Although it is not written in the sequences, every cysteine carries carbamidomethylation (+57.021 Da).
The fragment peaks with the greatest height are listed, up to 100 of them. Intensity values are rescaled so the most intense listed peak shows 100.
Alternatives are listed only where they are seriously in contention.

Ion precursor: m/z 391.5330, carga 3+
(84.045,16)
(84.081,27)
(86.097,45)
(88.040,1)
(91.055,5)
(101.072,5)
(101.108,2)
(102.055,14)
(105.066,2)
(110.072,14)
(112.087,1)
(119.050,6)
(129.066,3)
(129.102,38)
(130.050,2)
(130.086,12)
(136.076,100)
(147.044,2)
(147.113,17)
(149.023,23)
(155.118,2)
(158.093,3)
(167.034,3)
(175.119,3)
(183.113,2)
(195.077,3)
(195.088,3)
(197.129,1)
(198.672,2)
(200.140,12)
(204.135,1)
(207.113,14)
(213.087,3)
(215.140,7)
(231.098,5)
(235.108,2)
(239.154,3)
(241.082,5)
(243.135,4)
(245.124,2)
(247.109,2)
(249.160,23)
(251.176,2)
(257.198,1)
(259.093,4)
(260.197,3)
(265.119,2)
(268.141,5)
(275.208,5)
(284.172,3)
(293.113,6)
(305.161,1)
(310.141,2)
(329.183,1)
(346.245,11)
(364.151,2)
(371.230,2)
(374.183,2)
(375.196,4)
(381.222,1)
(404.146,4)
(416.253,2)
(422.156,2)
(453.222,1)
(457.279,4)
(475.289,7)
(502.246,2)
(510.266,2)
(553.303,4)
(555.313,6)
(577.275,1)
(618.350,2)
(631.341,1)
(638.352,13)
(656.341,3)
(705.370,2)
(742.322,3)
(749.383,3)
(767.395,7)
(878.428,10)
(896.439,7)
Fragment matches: 147.113 (y1 +K), 275.208 (y2 +K), 346.245 (y3 +A), 475.289 (y4 +E), 638.352 (y5 +Y), 767.395 (y6 +E), 896.439 (y7 +E), 129.102 (y1-18), 130.086 (y1-17), 257.198 (y2-18), 457.279 (y4-18), 749.383 (y6-18), 375.196 (y6-18^2), 878.428 (y7-18), 249.160 (a2), 200.140 (AK internal), 215.140 (IE-28 internal), 231.098 (EE-28 internal), 241.082 (EE-18 internal), 243.135 (IE internal), 259.093 (EE internal), 265.119 (EY-28 internal), 293.113 (EY internal), 329.183 (EAK internal), 364.151 (YEA internal), 404.146 (EEY-18 internal), 422.156 (EEY internal), 84.045 (immonium E-18), 84.081 (immonium K-17), 86.097 (immonium L/I), 101.108 (immonium K), 102.055 (immonium E), 136.076 (immonium Y)
Match: YIEEYEAKK, probability 99%
Formula: C54H81N11O18
Calculated monoisotopic mass: 1171.5761 Da
Precursor error: +0.9 ppm
Bonds covered: 7 of 8
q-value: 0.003
Precursor neutral mass: 1171.577 Da

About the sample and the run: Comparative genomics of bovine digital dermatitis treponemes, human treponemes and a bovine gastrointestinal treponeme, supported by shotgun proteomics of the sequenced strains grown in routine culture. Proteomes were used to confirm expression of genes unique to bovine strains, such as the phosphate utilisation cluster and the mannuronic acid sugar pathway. Proteins were cut into peptides with trypsin. The instrument was Q Exactive.